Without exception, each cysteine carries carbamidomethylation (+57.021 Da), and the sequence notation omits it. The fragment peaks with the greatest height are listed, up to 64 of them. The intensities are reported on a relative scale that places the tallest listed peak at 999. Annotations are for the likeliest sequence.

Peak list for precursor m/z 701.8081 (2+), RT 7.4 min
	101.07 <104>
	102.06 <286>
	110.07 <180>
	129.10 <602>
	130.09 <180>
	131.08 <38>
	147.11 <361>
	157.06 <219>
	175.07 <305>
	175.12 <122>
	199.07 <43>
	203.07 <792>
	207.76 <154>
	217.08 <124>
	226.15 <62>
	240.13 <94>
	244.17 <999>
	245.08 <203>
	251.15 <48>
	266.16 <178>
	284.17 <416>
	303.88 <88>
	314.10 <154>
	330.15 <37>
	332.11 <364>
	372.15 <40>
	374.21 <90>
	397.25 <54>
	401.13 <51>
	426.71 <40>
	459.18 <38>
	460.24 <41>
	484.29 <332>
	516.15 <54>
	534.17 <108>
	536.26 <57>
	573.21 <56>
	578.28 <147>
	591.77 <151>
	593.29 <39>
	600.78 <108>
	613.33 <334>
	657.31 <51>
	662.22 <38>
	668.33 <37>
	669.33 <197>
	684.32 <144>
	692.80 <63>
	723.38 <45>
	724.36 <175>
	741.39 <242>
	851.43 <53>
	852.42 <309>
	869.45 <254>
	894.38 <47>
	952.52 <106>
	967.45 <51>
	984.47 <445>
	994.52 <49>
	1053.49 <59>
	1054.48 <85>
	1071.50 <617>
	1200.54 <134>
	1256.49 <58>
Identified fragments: 203.07 b2, 1071.50 y9, 129.10 y1-18, 984.47 y8, 284.17 y2, 332.11 b3, 147.11 y1, 613.33 y5, 484.29 y4, 852.42 y7-17, 175.07 a2, 102.06 E immonium, 869.45 y7, 741.39 y6, 245.08 internal-DE, 110.07 H immonium, 130.09 y1-17, 266.16 y2-18, 724.36 y6-17, 314.10 b3-18, 591.77 y10-18^2, 1200.54 y10, 217.08 internal-ES, 600.78 y10^2, 534.17 b5, 101.07 Q immonium, 1054.48 y9-17, 692.80 p-18^2, 1053.49 y9-18, 1256.49 b11, 536.26 y9^2, 516.15 b5-18, 397.25 y3, 851.43 y7-18, 401.13 b4-18, 967.45 y8-17, 251.15 internal-LH, 723.38 y6-18, 199.07 internal-ES-18, 372.15 internal-DQQ, 426.71 y7-17^2, 459.18 internal-SDQQ, 662.22 b6
Sequences that fit: {"SDESDQQESLHK": 0.99}
Precursor mass error: +0.6 ppm
Matched intensity: 75%
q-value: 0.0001
Organism: Homo sapiens
Residues whose order the peaks leave open: S1-D2

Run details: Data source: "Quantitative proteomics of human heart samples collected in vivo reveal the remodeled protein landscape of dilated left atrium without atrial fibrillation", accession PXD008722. Sampled organism(s): Homo sapiens. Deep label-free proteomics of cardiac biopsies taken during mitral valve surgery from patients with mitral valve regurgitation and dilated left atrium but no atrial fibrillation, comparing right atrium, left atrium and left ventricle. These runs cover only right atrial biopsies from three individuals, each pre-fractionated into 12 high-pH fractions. Experimental condition: material: right atrium biopsy; clinical group: mitral valve regurgitation; fraction: 5. The digestion used trypsin. Mass spectrometer Q Exactive, fragmentation HCD.